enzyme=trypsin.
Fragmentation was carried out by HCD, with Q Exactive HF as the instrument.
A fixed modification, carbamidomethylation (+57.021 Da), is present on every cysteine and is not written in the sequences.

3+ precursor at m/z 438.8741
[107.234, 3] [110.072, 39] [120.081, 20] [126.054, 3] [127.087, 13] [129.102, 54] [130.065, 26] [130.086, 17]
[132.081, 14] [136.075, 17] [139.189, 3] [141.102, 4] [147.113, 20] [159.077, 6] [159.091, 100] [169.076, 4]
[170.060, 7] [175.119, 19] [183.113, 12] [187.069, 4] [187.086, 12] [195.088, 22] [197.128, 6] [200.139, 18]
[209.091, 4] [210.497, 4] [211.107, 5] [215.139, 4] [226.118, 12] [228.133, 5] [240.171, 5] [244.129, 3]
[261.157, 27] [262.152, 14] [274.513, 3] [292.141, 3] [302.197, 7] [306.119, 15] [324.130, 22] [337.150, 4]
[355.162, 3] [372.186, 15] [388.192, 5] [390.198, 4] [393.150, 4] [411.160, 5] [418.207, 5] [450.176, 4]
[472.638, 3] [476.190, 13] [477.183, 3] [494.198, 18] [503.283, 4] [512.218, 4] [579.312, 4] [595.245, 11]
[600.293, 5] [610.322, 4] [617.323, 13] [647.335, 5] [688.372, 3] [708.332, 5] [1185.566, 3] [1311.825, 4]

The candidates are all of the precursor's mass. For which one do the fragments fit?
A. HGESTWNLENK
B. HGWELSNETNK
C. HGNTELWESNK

It's A: HGESTWNLENK. Matched b and y fragment ions: 9 for A, 3 for B and 3 for C.

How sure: almost certain, 99%
Annotated peaks: 147.11 y1, 261.16 y2, 390.20 y3, 503.28 y4, 617.32 y5, 195.09 b2, 324.13 b3, 411.16 b4, 512.22 b5, 129.10 y1-H2O, 130.09 y1-NH3, 244.13 y2-NH3, 372.19 y3-H2O, 187.09 y3-NH3(2+), 600.29 y5-NH3, 306.12 b3-H2O, 393.15 b4-H2O, 494.20 b5-H2O, 200.14 int. NL-CO, 228.13 int. NL, 110.07 H immonium, 159.09 W immonium